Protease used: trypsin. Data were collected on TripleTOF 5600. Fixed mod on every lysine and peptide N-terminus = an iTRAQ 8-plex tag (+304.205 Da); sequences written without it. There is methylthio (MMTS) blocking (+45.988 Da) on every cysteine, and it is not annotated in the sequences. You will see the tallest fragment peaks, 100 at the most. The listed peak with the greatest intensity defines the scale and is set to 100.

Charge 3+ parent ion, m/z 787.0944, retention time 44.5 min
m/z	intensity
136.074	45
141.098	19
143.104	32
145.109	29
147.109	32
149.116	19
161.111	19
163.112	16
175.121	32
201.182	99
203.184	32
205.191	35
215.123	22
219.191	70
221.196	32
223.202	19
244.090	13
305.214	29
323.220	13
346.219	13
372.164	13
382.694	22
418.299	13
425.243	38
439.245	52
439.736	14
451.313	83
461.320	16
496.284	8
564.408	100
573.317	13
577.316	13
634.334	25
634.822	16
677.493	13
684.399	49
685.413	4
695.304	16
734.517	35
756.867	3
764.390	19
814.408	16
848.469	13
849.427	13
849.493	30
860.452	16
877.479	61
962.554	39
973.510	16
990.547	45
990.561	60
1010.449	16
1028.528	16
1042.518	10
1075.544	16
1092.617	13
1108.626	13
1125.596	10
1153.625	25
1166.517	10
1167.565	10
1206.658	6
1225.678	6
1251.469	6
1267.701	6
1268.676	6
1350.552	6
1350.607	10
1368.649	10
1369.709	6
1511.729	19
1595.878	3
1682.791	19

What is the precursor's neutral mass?
The value is 2358.261 Da, the product of (m/z − 1.00728) and 3.

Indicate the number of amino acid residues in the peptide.
15 residues in total.

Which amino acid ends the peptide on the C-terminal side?
Lysine, written K.

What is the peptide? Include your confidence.
RGPCIIYNEDNGIIK (prob. 99%)

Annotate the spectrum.
451.313: y1 | 564.408: y2 | 677.493: y3 | 734.517: y4 | 1092.617: y7 | 1206.658: y8 | 1369.709: y9 | 1595.878: y11 | 461.320: b1 | 764.390: b4 | 382.694: b4++ | 877.479: b5 | 439.245: b5++ | 990.547: b6 | 1153.625: b7 | 577.316: b7++ | 634.334: b8++ | 1511.729: b10 | 1682.791: b12 | 860.452: b5-NH3 | 973.510: b6-NH3 | 962.554: a6 | 136.074: imm. Y | 305.214: whole tag

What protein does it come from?
Large ribosomal subunit protein uL4 (RPL4, P36578), residues 205 to 219.